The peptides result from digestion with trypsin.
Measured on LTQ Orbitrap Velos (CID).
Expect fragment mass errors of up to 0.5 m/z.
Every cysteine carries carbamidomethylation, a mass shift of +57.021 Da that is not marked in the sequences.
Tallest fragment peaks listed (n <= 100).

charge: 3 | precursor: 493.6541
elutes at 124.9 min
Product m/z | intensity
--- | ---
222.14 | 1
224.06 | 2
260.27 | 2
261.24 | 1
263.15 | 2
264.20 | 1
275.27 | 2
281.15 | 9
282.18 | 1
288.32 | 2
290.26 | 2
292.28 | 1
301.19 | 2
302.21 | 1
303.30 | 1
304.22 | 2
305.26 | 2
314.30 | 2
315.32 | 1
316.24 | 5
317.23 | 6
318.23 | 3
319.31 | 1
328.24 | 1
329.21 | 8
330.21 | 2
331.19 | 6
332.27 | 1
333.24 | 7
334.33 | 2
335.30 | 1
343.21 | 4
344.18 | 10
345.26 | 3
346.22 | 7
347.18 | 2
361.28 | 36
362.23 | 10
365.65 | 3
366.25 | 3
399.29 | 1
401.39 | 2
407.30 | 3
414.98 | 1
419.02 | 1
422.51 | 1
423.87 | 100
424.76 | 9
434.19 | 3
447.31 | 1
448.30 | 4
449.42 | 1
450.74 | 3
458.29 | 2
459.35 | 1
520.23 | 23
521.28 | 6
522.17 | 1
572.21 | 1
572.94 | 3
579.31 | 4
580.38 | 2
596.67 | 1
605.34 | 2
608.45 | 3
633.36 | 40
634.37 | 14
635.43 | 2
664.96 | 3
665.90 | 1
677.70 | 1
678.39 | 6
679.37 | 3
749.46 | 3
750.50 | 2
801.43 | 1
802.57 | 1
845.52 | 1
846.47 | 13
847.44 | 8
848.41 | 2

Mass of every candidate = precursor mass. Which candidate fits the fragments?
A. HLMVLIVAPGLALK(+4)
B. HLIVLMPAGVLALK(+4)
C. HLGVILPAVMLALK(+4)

C, which is HLGVILPAVMLALK(+4). Number of matched b and y ions: 6 for A, 7 for B and 21 for C.

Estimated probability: 0.99
Marked peaks: 448.30 -> y4 | 579.31 -> y5 | 678.39 -> y6 | 749.46 -> y7 | 846.47 -> y8 | 423.87 -> y8²⁺ | 407.30 -> b4 | 520.23 -> b5 | 633.36 -> b6 | 365.65 -> b7²⁺ | 401.39 -> b8²⁺ | 450.74 -> b9²⁺ | 572.94 -> b11²⁺ | 608.45 -> b12²⁺ | 664.96 -> b13²⁺ | 449.42 -> y4 iso1 | 521.28 -> b5 iso1 | 580.38 -> y5 iso1 | 634.37 -> b6 iso1 | 679.37 -> y6 iso1 | 847.44 -> y8 iso1